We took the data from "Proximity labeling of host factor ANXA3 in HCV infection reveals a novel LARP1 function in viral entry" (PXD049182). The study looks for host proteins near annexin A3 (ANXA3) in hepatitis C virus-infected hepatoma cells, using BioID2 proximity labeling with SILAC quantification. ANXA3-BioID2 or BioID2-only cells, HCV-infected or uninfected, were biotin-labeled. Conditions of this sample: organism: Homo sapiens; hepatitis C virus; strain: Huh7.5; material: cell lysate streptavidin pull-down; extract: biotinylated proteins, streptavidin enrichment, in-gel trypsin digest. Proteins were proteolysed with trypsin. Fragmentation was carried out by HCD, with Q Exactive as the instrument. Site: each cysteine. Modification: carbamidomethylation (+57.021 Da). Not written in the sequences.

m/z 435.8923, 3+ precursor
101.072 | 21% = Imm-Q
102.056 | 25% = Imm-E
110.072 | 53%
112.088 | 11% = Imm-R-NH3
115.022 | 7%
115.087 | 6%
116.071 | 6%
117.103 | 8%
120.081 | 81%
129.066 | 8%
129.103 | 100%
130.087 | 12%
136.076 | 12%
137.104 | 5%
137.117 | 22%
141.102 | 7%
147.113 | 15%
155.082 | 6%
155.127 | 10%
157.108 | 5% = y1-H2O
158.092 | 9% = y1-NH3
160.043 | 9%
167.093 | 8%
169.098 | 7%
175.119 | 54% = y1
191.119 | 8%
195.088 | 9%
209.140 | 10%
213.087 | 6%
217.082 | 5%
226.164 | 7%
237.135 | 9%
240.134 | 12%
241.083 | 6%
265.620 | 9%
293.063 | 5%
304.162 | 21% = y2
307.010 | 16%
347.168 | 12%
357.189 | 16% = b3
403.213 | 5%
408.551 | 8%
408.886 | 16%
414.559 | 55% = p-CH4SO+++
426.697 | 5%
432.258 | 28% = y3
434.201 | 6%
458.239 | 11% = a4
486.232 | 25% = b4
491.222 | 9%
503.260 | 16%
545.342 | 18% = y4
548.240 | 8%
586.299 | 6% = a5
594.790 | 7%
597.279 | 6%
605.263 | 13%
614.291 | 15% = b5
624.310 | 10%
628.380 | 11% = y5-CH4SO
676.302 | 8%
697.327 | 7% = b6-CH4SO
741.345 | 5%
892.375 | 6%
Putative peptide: RAEEQM[Oxidation]LKER (confidence 0.99)
Formula: C52H92N18O19S
Precursor mass error: +3.4 ppm
Explained intensity: 35%
From protein: Eukaryotic translation initiation factor 3 subunit A (EIF3A, Q14152)
Position in protein: 817-826
Observed mass: 1304.655 Da
Order not fixed by the main ion series: R1-E3